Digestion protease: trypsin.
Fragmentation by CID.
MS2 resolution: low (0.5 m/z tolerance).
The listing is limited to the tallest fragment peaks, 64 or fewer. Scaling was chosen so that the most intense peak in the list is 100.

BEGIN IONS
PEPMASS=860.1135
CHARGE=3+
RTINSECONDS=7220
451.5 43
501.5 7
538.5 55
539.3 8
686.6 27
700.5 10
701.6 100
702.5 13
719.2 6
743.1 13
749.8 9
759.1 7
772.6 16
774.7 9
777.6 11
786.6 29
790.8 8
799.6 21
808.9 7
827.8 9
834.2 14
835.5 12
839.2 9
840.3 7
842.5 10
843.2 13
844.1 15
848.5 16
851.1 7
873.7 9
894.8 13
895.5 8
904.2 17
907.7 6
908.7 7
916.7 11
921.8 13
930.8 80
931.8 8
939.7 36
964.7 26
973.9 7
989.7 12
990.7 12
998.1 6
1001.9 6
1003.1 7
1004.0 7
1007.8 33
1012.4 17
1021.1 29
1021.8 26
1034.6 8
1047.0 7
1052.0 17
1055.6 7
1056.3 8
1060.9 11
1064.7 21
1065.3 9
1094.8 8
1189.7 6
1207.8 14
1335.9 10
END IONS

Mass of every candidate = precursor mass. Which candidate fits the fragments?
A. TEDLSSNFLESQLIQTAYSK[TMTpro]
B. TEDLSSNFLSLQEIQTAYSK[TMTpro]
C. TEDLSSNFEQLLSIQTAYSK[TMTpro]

B, peptide TEDLSSNFLSLQEIQTAYSK[TMTpro]. b and y ions that find a matching peak: 14 for A, 19 for B and 12 for C.

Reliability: 0.99
Identified fragments: y1 at 451.5 | y6^2 at 501.5 | y2 at 538.5 | y9^2 at 686.6 | y3 at 701.6 | y3 iso1 at 702.5 | y10^2 at 743.1 | y4 at 772.6 | y11^2 at 786.6 | y12-H2O^2 at 834.2 | y12^2 at 843.2 | y5 at 873.7 | b16^2 at 904.2 | y13-H2O^2 at 907.7 | y13^2 at 916.7 | b17-H2O^2 at 930.8 | b17^2 at 939.7 | y14-H2O^2 at 964.7 | y14^2 at 973.9 | y6 at 1001.9 | b9 at 1007.8 | b18-H2O^2 at 1012.4 | b18^2 at 1021.1 | y16^2 at 1060.9 | b19^2 at 1064.7 | b11-H2O at 1189.7 | b11 at 1207.8 | b12 at 1335.9